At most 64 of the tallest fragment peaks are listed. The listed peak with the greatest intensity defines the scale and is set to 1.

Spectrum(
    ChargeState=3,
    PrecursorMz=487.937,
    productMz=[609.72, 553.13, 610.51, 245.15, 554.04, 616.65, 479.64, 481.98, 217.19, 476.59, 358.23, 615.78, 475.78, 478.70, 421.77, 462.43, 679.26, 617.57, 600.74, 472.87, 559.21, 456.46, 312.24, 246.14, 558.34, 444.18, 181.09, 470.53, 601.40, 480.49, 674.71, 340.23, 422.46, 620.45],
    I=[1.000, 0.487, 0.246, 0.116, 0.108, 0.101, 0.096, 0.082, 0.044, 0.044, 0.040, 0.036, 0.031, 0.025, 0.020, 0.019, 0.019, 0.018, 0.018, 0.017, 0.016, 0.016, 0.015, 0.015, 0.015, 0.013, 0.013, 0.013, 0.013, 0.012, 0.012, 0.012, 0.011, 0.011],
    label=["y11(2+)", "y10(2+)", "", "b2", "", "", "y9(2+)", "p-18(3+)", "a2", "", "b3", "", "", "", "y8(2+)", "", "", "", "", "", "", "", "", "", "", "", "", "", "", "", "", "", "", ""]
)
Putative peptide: DELFDINAGIVKK
Confidence: fairly high
Matched intensity: 68%; Cleavages seen: 4 of 12; Precursor neutral mass: 1460.789 Da; Order taken from the database: D1-E2, I6-K13

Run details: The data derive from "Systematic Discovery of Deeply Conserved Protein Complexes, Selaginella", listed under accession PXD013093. The biological source of the sample is Selaginella moellendorffii. Sample details: run type: fraction series; material: green tissue; extract: native protein extract, size exclusion chromatography; fraction: SEC fraction 23. The protein sample was treated with trypsin for digestion. The instrument used was Orbitrap Fusion Lumos. MS2 resolution: low (0.5 m/z tolerance).